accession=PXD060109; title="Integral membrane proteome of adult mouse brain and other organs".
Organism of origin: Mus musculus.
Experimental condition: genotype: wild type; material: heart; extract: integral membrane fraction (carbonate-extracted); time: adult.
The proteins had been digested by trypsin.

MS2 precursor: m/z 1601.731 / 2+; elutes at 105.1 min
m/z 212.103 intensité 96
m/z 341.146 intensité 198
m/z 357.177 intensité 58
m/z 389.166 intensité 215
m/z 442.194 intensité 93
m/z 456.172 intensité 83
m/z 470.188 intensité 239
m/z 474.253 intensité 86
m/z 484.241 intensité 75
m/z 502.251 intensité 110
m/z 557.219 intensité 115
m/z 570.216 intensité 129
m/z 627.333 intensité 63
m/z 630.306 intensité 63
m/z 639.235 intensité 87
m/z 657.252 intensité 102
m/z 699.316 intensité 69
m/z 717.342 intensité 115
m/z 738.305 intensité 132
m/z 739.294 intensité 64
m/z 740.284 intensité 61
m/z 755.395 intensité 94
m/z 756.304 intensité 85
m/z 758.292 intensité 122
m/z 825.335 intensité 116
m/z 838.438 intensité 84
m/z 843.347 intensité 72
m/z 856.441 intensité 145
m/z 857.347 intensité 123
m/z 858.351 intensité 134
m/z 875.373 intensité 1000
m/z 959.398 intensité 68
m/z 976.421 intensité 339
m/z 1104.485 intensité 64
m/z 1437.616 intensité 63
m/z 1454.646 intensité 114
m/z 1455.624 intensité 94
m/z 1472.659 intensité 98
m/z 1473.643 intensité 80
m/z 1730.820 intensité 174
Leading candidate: SSVDIQSPEGGDNSVPLSSIEQTPNEESSNV
Probability: 90%
Mods: none | Elemental formula: C130H208N36O58 | Theoretical neutral mass: 3201.4433 Da | Cleavages seen: 8 of 30 | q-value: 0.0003 | Source protein: Glycophorin-A (Gypa, P14220) | Residues: 138-168 | Protein's organism: Mus musculus | Observed mass: 3201.447 Da | Stretches of unproven order: S1-D4, P8-V15, P16-E21, P24-V31
Interpreted peaks: 212.103 is internal PN; 341.146 is internal PNE; 357.177 is internal DIQ; 389.166 is b4; 442.194 is internal QSPE; 456.172 is internal PEGGD; 470.188 is internal PNEE; 474.253 is a5; 484.241 is b5-H2O; 502.251 is b5; 557.219 is internal PNEES; 570.216 is internal PEGGDN; 627.333 is internal PLSSIE; 630.306 is b6; 717.342 is b7; 857.347 is y8-H2O; 858.351 is y8-NH3; 875.373 is y8; 959.398 is y9-NH3; 976.421 is y9; 1104.485 is y10; 1454.646 is b15-H2O; 1455.624 is b15-NH3; 1472.659 is b15; 1730.820 is y16